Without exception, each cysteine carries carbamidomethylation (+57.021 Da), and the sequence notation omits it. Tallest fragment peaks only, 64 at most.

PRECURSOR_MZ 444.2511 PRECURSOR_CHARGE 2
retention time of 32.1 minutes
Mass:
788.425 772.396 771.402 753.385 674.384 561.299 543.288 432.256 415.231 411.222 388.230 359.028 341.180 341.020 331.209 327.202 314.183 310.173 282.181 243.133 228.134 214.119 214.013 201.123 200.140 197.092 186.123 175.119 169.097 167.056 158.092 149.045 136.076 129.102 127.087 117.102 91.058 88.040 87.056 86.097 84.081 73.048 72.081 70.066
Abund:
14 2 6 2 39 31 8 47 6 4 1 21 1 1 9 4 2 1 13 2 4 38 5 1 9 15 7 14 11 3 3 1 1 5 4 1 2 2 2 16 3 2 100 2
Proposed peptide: VNLETGVR [firm]
Mods: none
Explained intensity: 81%
Neutral mass: 886.488 Da
Fragment ions:
imm V: 72.081
y4: 432.256
y6: 674.384
b2: 214.119
y5: 561.299
imm L/I: 86.097
b2-NH3: 197.092
y7: 788.425
y1: 175.119
y3: 331.209
internal NL-CO: 200.140
y5-H2O: 543.288
a2: 186.123
y4-NH3: 415.231
y7-NH3: 771.402
b3: 327.202
internal NL: 228.134
y1-NH3: 158.092
imm N: 87.056
internal LE: 243.133
y3-NH3: 314.183
b3-NH3: 310.173

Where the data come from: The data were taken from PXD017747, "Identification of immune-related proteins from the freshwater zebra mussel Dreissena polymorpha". The analysed material came from Dreissena polymorpha. Digestion protease: trypsin. Acquisition instrument: Q Exactive HF.